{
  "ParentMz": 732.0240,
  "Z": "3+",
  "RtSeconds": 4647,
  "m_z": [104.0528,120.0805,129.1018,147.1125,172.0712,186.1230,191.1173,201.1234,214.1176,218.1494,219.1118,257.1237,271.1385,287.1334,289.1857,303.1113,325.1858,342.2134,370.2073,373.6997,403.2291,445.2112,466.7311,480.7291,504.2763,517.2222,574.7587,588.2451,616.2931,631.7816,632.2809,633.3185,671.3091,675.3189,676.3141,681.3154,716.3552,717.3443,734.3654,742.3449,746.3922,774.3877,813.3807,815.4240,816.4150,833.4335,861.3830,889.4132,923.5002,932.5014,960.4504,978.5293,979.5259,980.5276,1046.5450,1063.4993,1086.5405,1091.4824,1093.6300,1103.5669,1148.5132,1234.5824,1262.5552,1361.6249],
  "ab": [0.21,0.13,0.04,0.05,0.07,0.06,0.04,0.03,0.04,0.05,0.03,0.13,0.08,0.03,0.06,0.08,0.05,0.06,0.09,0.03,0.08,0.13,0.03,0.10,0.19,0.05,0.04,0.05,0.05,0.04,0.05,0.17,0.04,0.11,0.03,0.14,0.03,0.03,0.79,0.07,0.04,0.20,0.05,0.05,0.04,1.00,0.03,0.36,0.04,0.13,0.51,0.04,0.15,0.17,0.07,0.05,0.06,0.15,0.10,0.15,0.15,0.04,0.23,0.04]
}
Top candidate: FADRNAVDAMGNVVTETNAAK [high]
Modifications: none
Elemental formula: C91H148N28O33S
Calculated mass: 2193.0484 Da
Bond coverage: 16 of 20
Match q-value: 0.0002
Protein: Outer membrane protein U (ompU, P0C6Q6)
Position in protein: 177-197
Protein's organism: Vibrio cholerae
Peak identities:
m/z 833.4335: y8
m/z 734.3654: y7
m/z 960.4504: b9
m/z 889.4132: b8
m/z 1262.5552: b12
m/z 104.0528: Imm-M
m/z 774.3877: b7
m/z 504.2763: y5
m/z 633.3185: y6
m/z 1103.5669: y11
m/z 1148.5132: b11
m/z 1091.4824: b10
m/z 681.3154: b13^2
m/z 120.0805: Imm-F
m/z 932.5014: y9
m/z 257.1237: int. NAA
m/z 445.2112: b8^2
m/z 675.3189: b6
m/z 480.7291: b9^2
m/z 370.2073: int. GNVV
m/z 303.1113: int. MGN
m/z 403.2291: y4
m/z 271.1385: int. GNV
m/z 172.0712: int. GN
m/z 1046.5450: y10
m/z 1086.5405: y11-NH3
m/z 186.1230: int. NV-CO
m/z 289.1857: y3
m/z 1063.4993: a10
m/z 815.4240: y8-H2O
m/z 218.1494: y2
m/z 616.2931: y6-NH3
m/z 632.2809: b12^2+i
m/z 147.1125: y1
m/z 631.7816: b12^2
m/z 129.1018: y1-H2O
m/z 746.3922: a7
m/z 816.4150: y8-NH3
m/z 574.7587: b11^2
m/z 214.1176: int. NV
m/z 191.1173: a2
m/z 1361.6249: b13
m/z 201.1234: y2-NH3
m/z 716.3552: y7-H2O
m/z 219.1118: b2
m/z 287.1334: int. TNA
m/z 717.3443: y7-NH3

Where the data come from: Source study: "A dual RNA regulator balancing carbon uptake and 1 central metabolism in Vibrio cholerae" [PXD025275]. Sample origin: Vibrio cholerae O1 biovar El Tor str. N16961. Sample conditions: material: cell lysate immunoprecipitate; genotype: wild type with SPA-tagged vcdP over-expression plasmid; treatment: anti-FLAG pull-down; medium: LB; time: mid-log phase. The protein sample was treated with trypsin for digestion. Instrument and fragmentation method: Q Exactive Plus, HCD.